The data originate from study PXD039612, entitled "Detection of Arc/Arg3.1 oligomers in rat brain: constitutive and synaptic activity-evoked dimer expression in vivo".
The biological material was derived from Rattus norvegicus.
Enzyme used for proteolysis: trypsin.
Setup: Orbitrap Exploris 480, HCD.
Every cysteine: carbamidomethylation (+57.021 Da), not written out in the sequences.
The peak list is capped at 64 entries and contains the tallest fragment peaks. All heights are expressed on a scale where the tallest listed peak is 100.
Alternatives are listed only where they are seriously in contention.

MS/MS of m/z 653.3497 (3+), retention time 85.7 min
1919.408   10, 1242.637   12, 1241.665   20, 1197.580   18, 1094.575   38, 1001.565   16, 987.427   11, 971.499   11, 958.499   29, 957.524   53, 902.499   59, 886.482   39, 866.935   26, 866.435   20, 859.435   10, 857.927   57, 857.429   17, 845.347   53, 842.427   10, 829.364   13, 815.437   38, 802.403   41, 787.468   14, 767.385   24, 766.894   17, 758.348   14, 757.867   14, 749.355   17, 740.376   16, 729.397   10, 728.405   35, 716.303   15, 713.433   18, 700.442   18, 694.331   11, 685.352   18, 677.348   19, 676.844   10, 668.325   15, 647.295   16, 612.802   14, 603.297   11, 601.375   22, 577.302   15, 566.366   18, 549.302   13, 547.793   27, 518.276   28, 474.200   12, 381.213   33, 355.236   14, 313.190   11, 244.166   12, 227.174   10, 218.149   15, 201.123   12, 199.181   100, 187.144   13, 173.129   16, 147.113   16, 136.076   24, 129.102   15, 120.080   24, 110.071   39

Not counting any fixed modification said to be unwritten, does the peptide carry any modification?
Nope.

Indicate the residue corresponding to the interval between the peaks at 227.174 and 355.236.
The gap amounts to 128.062; the matching residue is glutamine (Q) at residue mass 128.059.

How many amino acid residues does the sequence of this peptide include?
17 amino acid residues.

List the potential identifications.
LLQAYQFHAASPLHYAK, near certain

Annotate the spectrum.
147.113 -> y(1) | 218.149 -> y(2) | 381.213 -> y(3) | 518.276 -> y(4) | 728.405 -> y(6) | 815.437 -> y(7) | 886.482 -> y(8) | 957.524 -> y(9) | 1094.575 -> y(10) | 547.793 -> y(10)²⁺ | 1241.665 -> y(11) | 685.352 -> y(12)²⁺ | 766.894 -> y(13)²⁺ | 802.403 -> y(14)²⁺ | 866.435 -> y(15)²⁺ | 227.174 -> b(2) | 355.236 -> b(3) | 129.102 -> y(1)-H2O | 201.123 -> y(2)-NH3 | 612.802 -> y(11)-NH3²⁺ | 676.844 -> y(12)-NH3²⁺ | 757.867 -> y(13)-H2O²⁺ | 857.429 -> y(15)-H2O²⁺ | 857.927 -> y(15)-NH3²⁺ | 199.181 -> a(2) | 110.071 -> H immonium | 120.080 -> F immonium | 136.076 -> Y immonium | 866.935 -> y(15)²⁺+i

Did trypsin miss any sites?
It has none.